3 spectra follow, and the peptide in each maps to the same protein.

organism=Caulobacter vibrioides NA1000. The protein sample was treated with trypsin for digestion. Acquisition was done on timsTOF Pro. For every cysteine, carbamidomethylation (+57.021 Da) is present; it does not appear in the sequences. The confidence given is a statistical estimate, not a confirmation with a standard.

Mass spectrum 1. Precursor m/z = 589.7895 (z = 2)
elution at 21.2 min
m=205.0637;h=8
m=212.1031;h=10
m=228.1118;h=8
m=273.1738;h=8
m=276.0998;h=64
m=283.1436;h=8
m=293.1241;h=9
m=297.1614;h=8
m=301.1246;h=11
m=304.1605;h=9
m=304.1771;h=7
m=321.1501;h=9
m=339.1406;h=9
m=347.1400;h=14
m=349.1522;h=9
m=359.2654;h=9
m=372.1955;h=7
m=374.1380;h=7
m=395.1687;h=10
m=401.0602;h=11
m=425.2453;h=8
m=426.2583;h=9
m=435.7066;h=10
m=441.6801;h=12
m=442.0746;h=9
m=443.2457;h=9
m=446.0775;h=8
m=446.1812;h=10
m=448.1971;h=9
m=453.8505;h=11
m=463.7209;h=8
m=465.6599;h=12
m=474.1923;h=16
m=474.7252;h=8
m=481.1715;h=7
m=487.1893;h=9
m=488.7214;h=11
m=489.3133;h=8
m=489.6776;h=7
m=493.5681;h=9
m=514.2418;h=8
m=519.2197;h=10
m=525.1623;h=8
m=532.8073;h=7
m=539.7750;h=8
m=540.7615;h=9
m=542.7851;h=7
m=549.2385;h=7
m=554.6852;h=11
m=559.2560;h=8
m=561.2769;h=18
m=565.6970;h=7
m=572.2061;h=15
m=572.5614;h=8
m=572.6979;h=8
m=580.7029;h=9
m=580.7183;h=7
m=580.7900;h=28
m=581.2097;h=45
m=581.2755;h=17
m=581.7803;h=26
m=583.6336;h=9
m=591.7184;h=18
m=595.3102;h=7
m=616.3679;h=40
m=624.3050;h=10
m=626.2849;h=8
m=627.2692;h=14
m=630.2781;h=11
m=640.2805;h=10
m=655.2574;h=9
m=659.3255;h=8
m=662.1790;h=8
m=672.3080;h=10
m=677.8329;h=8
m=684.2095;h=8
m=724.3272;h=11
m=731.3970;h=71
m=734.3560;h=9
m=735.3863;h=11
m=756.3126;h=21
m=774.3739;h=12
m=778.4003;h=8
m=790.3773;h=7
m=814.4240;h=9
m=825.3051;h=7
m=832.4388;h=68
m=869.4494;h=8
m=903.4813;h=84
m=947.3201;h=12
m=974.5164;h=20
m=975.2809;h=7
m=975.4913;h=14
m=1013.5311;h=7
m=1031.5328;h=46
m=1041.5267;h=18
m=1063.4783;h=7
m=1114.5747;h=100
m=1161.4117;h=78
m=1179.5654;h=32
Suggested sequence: M(+15.99)GAATDGAEIVK, 99%
Peak identities: 903.4813 = y9, 731.3970 = y7, 832.4388 = y8, 276.0998 = b3, 1031.5328 = y11, 616.3679 = y6, 580.7900 = precursor-H2O++, 756.3126 = b9-CH4SO, 974.5164 = y10, 581.2755 = precursor-NH3++, 627.2692 = b8-CH4SO, 347.1400 = b4, 212.1031 = b3-CH4SO, 814.4240 = y8-H2O, 443.2457 = y9-H2O++, 359.2654 = y3, 205.0637 = b2, 1013.5311 = y11-H2O

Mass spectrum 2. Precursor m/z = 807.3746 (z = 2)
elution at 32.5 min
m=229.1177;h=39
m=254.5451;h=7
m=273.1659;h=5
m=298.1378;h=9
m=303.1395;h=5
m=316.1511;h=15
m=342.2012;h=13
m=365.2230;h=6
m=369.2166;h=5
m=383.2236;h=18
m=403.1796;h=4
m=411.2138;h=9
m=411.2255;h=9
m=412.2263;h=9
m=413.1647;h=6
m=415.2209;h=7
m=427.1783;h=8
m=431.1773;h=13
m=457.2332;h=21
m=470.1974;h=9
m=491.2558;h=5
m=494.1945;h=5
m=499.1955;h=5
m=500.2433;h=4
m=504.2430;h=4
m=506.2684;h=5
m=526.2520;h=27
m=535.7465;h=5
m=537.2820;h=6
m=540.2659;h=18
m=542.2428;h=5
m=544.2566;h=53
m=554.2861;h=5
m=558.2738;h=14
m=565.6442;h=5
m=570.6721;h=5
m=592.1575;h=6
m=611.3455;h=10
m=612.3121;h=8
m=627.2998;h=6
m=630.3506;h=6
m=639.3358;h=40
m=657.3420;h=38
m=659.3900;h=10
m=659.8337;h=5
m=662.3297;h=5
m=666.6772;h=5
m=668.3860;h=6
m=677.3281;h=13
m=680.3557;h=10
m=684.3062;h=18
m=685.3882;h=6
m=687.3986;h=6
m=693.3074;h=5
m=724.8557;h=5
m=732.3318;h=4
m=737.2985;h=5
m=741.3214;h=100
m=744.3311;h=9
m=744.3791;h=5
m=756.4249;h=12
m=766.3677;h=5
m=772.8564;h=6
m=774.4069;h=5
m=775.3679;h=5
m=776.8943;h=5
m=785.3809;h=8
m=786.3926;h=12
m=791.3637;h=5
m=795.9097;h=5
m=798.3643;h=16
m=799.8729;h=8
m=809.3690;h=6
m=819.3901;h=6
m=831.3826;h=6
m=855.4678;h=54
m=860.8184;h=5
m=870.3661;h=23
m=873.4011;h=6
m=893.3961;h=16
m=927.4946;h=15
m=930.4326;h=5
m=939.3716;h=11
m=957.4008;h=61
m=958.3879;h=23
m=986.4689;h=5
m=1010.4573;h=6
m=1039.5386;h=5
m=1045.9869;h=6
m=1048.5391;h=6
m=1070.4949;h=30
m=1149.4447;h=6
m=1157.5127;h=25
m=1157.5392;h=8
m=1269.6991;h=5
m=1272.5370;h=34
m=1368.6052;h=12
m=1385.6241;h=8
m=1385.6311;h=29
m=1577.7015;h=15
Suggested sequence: VEIDSISEGEM(+15.99)GGFK, 99%
Peak identities: 741.3214 = y7, 957.4008 = y9, 544.2566 = b5, 639.3358 = b6-H2O, 229.1177 = b2, 657.3420 = b6, 1272.5370 = y12, 1070.4949 = y10, 526.2520 = b5-H2O, 1157.5127 = y11, 870.3661 = y8, 457.2332 = b4, 684.3062 = y6, 798.3643 = precursor-H2O++, 893.3961 = y9-CH4SO, 316.1511 = internal IDS, 677.3281 = y7-CH4SO, 342.2012 = b3, 1368.6052 = y13-NH3, 939.3716 = y9-H2O, 470.1974 = y9-H2O++, 298.1378 = internal IDS-H2O, 427.1783 = y8-NH3++, 1385.6241 = y13, 693.3074 = y13++, 744.3791 = b7, 535.7465 = y10++, 775.3679 = precursor-CH4SO++, 930.4326 = b9, 403.1796 = internal DSIS

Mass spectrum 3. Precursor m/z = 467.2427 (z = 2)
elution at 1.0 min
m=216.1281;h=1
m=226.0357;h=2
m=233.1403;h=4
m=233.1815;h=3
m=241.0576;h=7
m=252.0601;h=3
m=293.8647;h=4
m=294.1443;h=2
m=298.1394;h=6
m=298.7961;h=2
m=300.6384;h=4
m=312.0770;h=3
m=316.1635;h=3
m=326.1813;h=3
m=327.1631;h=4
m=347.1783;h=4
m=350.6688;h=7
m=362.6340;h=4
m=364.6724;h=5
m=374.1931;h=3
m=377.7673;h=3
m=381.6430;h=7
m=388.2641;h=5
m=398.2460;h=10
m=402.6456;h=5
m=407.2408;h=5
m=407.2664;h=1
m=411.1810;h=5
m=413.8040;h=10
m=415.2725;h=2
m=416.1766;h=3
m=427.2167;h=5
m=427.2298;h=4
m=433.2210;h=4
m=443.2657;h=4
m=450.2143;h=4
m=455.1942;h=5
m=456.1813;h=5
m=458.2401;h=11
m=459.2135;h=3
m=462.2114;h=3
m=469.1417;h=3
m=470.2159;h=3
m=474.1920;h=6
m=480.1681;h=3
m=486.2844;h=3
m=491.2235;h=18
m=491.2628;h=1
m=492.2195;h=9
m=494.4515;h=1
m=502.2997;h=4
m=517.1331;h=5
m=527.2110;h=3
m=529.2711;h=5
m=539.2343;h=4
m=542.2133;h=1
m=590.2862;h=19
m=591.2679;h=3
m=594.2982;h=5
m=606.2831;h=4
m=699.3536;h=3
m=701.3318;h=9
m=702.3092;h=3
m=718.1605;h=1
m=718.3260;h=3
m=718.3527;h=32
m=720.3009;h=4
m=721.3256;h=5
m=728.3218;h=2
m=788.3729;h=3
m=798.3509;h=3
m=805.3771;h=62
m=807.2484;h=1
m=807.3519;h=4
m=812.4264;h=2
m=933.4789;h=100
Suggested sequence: KSQVGSGDR, 99%
Peak identities: 933.4789 = precursor, 805.3771 = y8, 718.3527 = y7, 590.2862 = y6, 491.2235 = y5, 458.2401 = precursor-H2O++, 701.3318 = y7-NH3, 350.6688 = y7-H2O++, 474.1920 = y5-NH3, 327.1631 = b3-NH3, 443.2657 = b4, 326.1813 = b3-H2O, 788.3729 = y8-NH3

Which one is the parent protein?
Peptide chain release factor 1 (prfA, Q9A9V5).

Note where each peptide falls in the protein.
MGAATDGAEIVK (22-33), VEIDSISEGEMGGFK (142-156), KSQVGSGDR (289-297).

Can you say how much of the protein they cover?
Coverage by residue: 36 of 356 (10%).